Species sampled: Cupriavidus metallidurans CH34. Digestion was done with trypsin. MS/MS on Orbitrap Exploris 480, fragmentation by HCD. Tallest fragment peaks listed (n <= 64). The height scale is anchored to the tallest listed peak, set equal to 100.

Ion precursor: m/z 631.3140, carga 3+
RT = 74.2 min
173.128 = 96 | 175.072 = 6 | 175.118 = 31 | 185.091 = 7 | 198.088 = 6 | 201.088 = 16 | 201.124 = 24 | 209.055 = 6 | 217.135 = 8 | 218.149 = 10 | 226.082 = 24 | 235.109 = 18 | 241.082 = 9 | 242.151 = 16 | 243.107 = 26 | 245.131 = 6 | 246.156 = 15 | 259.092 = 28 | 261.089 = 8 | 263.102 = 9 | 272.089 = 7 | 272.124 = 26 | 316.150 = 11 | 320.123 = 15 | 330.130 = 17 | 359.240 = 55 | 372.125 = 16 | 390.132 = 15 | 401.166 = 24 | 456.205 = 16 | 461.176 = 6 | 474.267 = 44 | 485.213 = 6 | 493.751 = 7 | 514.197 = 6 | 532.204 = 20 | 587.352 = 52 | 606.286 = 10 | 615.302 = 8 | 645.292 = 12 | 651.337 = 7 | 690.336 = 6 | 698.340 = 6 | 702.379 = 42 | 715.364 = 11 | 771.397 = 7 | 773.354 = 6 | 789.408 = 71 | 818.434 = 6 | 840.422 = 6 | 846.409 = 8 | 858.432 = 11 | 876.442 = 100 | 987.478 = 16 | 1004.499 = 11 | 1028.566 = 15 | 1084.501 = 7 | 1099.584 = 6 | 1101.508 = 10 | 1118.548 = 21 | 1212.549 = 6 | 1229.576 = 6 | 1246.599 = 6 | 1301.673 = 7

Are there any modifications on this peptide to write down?
No, nothing to report.

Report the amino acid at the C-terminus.
Lysine, K.

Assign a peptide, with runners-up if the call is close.
- TVDFGASDAPLKDDELAK (99%)

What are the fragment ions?
173.128 [a2], 201.124 [b2], 1028.566 [y9], 715.364 [y14(2+)], 316.150 [b3], 218.149 [y2], 846.409 [y16(2+)], 1301.673 [y12], 651.337 [y12(2+)], 818.434 [y7], 690.336 [y6], 1099.584 [y10]
Probable co-eluting peptide: AAEEMLQNQSSDLDLAR, 3+, precursor 630.97. Ions: 175.118 [y1], 246.156 [y2], 272.124 [b3], 359.240 [y3], 401.166 [b4], 474.267 [y4], 587.352 [y5], 645.292 [b6], 702.379 [y6], 773.354 [b7], 789.408 [y7], 876.442 [y8], 1004.499 [y9], 1118.548 [y10], 1246.599 [y11]